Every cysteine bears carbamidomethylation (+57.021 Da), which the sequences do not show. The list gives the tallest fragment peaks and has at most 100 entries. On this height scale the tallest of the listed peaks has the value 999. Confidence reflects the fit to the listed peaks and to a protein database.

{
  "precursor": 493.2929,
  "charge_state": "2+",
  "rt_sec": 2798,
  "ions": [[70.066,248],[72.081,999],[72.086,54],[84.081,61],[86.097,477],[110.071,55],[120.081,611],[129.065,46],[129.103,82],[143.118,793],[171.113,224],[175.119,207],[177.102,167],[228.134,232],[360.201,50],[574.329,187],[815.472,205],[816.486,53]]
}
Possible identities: {"AVGALTLANR": "99%"}
Elemental formula: C42H76N14O13 | Theoretical neutral mass: 984.5716 Da | Bonds covered: 5 of 9 | Precursor neutral mass: 984.571 Da | Residues whose order the peaks leave open: A1-V2, A4-L5, T6-L7, A8-N9
Marked peaks: 72.08 imm(V) | 86.10 imm(L/I) | 129.07 GA internal | 143.12 a2 | 171.11 b2 | 175.12 y1 | 228.13 b3 | 360.20 y3 | 574.33 y5 | 815.47 y8

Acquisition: Organism of origin: Microbacterium sp. LEw-1055. Experimental condition: strain: Viu22. Proteins were digested with trypsin. The mass spectrometer was Q Exactive HF.